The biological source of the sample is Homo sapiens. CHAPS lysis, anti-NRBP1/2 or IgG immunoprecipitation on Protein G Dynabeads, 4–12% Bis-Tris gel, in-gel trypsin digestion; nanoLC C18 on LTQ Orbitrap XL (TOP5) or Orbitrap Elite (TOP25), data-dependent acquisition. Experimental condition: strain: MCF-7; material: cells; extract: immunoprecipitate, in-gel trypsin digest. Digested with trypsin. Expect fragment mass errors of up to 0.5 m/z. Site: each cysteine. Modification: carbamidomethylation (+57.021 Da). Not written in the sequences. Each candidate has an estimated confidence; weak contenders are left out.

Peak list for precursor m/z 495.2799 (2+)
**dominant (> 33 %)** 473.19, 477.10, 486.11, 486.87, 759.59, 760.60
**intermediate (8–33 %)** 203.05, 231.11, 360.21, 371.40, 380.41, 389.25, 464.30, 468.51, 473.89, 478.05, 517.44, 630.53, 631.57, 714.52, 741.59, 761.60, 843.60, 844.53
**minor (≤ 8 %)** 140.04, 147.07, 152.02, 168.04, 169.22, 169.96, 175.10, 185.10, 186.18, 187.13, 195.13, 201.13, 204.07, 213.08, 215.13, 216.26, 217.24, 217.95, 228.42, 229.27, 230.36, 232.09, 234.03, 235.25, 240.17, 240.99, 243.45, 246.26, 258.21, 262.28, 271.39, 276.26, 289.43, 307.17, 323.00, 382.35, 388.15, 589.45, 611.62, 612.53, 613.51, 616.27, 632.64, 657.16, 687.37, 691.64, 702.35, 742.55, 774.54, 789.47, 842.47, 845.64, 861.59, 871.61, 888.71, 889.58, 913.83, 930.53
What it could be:
#1 TEEIKLEK | high
Formula: C43H76N10O16 | Monoisotopic mass: 988.5441 Da | Bonds covered: 7 of 7 | Protein's organism: Homo sapiens | Observed mass: 988.545 Da | Stretches of unproven order: none
Annotation: 759.59 -> y6, 486.11 -> precursor-H2O^2, 473.19 -> b4, 760.60 -> y6 iso1, 231.11 -> b2, 630.53 -> y5, 203.05 -> a2, 741.59 -> y6-H2O, 371.40 -> y3-H2O or y6-H2O^2, 843.60 -> b7, 380.41 -> y6^2, 360.21 -> b3, 631.57 -> y5 iso1, 517.44 -> y4, 389.25 -> y3, 844.53 -> b7 iso1, 714.52 -> b6, 613.51 -> y5-NH3, 612.53 -> y5-H2O, 258.21 -> y2-H2O, 276.26 -> y2, 888.71 -> y7, 871.61 -> y7-NH3